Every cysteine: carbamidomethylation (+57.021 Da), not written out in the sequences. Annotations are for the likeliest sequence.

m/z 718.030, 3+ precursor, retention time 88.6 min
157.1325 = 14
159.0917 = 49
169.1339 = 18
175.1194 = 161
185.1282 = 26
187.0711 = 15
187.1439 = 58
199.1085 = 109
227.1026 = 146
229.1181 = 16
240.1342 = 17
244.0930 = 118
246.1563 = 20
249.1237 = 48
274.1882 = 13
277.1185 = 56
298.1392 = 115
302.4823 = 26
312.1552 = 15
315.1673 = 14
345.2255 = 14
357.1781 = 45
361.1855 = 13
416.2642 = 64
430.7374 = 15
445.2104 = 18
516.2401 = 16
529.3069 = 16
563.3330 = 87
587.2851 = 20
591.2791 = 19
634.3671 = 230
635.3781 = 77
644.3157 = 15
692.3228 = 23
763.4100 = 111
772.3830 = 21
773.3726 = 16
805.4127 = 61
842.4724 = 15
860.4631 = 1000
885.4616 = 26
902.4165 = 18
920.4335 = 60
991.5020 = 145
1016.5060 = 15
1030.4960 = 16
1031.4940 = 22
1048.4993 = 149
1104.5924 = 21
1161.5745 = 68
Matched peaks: [(175.1194, "y1 +R"), (274.1882, "y2 +V"), (345.2255, "y3 +A"), (416.2642, "y4 +A"), (563.3330, "y5 +F"), (634.3671, "y6 +A"), (763.4100, "y7 +E"), (860.4631, "y8 +P"), (430.7374, "y8++"), (991.5020, "y9 +M"), (1104.5924, "y10 +L"), (277.1185, "b2 +FE"), (591.2791, "b5 +KGE"), (692.3228, "b6 +T"), (805.4127, "b7 +L"), (920.4335, "b8 +D"), (1048.4993, "b9 +Q"), (1161.5745, "b10 +L"), (445.2104, "b4-NH3"), (902.4165, "b8-H2O"), (1030.4960, "b9-H2O"), (516.2401, "b9-NH3++"), (249.1237, "a2"), (187.0711, "int GE"), (199.1085, "int PE-CO"), (227.1026, "int PE"), (229.1181, "int LD"), (244.0930, "int DQ"), (298.1392, "int PEA"), (315.1673, "int EKG"), (357.1781, "int LDQ"), (361.1855, "int AFAA"), (587.2851, "int PEAFAA")]
Proposed sequence: FEKGETLDQLMPEAFAAVR - 99%
Modifications: none | Molecular formula: C96H150N24O30S | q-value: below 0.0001 | Neutral mass: 2151.068 Da | Residues the ladder does not order: F1-E2, K3-E5

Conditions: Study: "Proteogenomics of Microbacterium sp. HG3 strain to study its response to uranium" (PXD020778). Species of origin: Microbacterium sp. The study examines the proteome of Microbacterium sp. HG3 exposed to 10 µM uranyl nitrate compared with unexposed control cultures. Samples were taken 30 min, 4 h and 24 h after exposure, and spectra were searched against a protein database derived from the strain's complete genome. Sample details: strain: HG3. Digested with trypsin. Instrument: Q Exactive HF.